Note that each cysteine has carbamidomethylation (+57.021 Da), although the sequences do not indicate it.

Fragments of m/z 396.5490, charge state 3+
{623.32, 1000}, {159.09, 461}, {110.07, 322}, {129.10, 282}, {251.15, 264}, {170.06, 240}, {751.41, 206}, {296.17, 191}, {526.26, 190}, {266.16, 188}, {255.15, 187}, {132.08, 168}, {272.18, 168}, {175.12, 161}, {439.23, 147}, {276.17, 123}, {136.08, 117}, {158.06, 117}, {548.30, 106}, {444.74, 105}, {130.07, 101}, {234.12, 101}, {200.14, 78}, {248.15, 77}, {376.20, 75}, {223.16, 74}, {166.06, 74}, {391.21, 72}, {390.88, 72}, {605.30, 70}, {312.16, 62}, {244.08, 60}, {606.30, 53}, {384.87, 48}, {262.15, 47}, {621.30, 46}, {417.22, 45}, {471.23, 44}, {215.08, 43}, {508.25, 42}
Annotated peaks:
mz,ion
175.12,y1 +R
276.17,y2 +T
439.23,y3 +Y
526.26,y4 +S
623.32,y5 +P
312.16,y5++
751.41,y6 +K
444.74,y7++ +H
508.25,y4-H2O
605.30,y5-H2O
548.30,b4-NH3
272.18,a2
390.88,precursor-NH3+++
223.16,LH-CO internal
251.15,LH internal
266.16,HK internal
110.07,immonium H
136.08,immonium Y
159.09,immonium W
391.21,precursor-NH3+++ iso1
Rank 1: WLHKPSYTR (99%)
Elemental formula: C56H82N16O13
Share of listed intensity explained: 66%
Cleavages seen: 7 of 8
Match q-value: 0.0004
Taxon: Homo sapiens
Observed mass: 1186.625 Da
Order not fixed by the main ion series: W1-L2

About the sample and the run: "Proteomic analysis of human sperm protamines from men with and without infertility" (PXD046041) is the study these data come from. The biological source of the sample is Homo sapiens. Conditions of this sample: material: sperm; extract: acid-extracted protamines, gel bands of protamine 1 and 2. The proteins had been digested by trypsin. These spectra were measured on Orbitrap Fusion Lumos.